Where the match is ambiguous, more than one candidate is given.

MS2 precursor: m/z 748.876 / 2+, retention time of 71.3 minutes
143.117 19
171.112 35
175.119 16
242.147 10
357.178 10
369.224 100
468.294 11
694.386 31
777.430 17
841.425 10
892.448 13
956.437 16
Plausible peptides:
1. AVADALDM(+15.99)PEVPPR: high, 99%
Modifications: oxidation on M8; Monoisotopic mass: 1495.7341 Da; Bonds covered: 9 of 13; Protein match: peptidylprolyl isomerase (CHLRE_01g001750v5, A8JD56); Position in protein: 393-406; Taxon: Chlamydomonas reinhardtii; Precursor neutral mass: 1495.737 Da; Order taken from the database: A1-V2, A5-L6, P9-E10
Fragment assignments:
y3	369.224
b2	171.112
y6	694.386
a2	143.117
y7-CH4SO	777.430
y1	175.119
y8	956.437
y8-CH4SO	892.448
y4	468.294
b3	242.147
b4	357.178
y7	841.425

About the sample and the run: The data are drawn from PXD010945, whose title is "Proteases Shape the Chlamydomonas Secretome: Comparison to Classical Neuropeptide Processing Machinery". Taxonomy: Chlamydomonas reinhardtii. Conditions of this sample: material: soluble secretome of mating gametes; extract: SDS-PAGE gel slice, tryptic digest. Protein digestion was performed with trypsin. Recorded on Orbitrap Fusion.